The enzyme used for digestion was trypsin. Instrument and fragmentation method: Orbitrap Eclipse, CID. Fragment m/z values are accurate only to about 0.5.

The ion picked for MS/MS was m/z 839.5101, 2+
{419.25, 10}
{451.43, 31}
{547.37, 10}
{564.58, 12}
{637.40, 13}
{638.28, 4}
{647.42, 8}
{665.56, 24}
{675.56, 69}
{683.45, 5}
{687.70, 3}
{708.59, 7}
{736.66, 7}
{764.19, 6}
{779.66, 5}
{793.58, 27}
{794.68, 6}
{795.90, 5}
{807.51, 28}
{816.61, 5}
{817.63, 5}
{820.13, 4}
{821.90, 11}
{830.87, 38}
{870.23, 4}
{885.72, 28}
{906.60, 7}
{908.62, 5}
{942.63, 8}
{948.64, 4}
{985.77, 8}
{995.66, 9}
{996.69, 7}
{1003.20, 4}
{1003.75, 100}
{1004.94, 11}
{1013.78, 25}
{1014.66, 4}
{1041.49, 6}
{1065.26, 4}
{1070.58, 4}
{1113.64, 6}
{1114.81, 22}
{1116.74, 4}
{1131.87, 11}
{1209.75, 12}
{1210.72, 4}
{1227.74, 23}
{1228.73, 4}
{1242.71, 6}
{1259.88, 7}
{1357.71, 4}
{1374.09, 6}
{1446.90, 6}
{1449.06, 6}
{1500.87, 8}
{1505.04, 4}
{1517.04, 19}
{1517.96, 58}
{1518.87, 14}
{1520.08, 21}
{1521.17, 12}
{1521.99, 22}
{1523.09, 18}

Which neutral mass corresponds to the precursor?
The value is 1677.006 Da, the product of (m/z − 1.00728) and 2.

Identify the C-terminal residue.
The residue is lysine (K).

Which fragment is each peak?
451.43: y1 +K(tmtpro); 564.58: y2 +I; 665.56: y3 +T; 736.66: y4 +A; 793.58: y5 +G; 906.60: y6 +L; 1003.75: y7 +P; 1131.87: y8 +Q; 1259.88: y9 +Q; 419.25: b1 +(tmtpro)-N; 547.37: b2 +Q; 675.56: b3 +Q; 885.72: b5 +PL; 942.63: b6 +G; 1013.78: b7 +A; 1114.81: b8 +T; 1227.74: b9 +I; 995.66: b7-H2O; 1209.75: b9-H2O; 985.77: y7-H2O or a7; 830.87: precursor-H2O 2+; 794.68: y5 iso1; 1004.94: y7 iso1; 1014.66: b7 iso1; 1228.73: b9 iso1

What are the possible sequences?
{"(tmtpro)-NQQPLGATIK(tmtpro)": "99%"}

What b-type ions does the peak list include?
b1, b2, b3, b5, b6, b7, b8 and b9.

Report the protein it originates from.
MAGUK p55 subfamily member 4 (Mpp4, Q6P7F1), residues 159 to 168.